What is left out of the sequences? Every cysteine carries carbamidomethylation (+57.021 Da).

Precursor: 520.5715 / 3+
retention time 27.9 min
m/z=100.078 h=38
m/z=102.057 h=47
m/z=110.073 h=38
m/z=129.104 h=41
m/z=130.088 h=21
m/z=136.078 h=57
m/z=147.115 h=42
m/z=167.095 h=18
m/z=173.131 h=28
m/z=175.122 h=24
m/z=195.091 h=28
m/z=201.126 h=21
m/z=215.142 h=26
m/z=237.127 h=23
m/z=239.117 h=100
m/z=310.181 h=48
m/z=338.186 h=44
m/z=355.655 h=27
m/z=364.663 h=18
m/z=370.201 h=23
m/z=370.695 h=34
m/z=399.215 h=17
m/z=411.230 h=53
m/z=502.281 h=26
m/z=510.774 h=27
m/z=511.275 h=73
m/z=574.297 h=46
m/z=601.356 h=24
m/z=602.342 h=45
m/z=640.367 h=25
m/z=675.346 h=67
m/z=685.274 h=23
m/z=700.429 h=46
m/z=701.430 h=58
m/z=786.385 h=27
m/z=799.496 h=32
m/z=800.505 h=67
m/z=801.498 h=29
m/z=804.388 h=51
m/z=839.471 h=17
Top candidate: VM[Oxidation]HEN[Deamidated]GAETYTYK
P(correct): 85%
Modified residues: oxidation on M2 and deamidation on N5
Error: +20.3 ppm
Share of listed intensity explained: 37%
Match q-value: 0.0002
Protein match: Dihydrolipoyl dehydrogenase (lpdA, A0A1D2LH46)
Location: 129-141
Taxon: Brochothrix thermosphacta
Neutral mass: 1558.693 Da
Residues whose order the peaks leave open: V1-G6
Fragment assignments: 675.346 is y5, 136.078 is immonium Y, 411.230 is y3, 804.388 is y6, 310.181 is y2, 102.057 is immonium E, 574.297 is y4, 147.115 is y1, 129.104 is y1-H2O, 110.073 is immonium H, 786.385 is y6-H2O, 685.274 is b6, 130.088 is y1-NH3

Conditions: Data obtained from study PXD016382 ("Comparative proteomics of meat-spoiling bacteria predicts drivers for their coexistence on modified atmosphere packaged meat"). Sample conditions: material: bacterial cells; medium: meat simulation medium; time: exponential growth phase. Proteins were cut into peptides with trypsin. Instrument used: Q Exactive HF-X. Fragmentation used: HCD.